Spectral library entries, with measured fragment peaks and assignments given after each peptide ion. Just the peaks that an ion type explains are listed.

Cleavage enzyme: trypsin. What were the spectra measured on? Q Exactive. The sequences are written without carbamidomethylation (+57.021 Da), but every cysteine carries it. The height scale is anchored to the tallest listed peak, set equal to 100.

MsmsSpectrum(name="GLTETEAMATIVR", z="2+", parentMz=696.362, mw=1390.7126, peaks={991.513: (100, "y9"), 761.427: (90, "y7"), 890.469: (78, "y8"), 175.117: (75, "y1"), 690.389: (52, "y6"), 559.352: (48, "y5"), 231.095: (43, "int(TE)"), 215.137: (42, "int(LT)"), 143.117: (34, "a2"), 254.147: (31, "b3-H2O"), 171.111: (29, "b2"), 173.091: (19, "int(AT)"), 197.126: (18, "int(LT-H2O)"), 187.142: (17, "int(LT-CO)"), 272.158: (9, "b3"), 1120.560: (9, "y10")})
Confidence: 99%

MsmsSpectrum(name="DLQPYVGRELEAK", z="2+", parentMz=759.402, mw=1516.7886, peaks={1161.623: (100, "y10"), 581.315: (55, "y10++"), 201.123: (44, "a2"), 218.149: (22, "y2"), 229.117: (22, "b2"), 636.834: (21, "y11-NH3++"), 1300.647: (17, "b11"), 802.443: (8, "y7"), 750.892: (7, "precursor-NH3++"), 357.175: (7, "b3"), 901.512: (5, "y8"), 636.338: (4, "y11-H2O++"), 147.113: (2, "y1"), 1064.571: (2, "y9")})
Confidence: 99%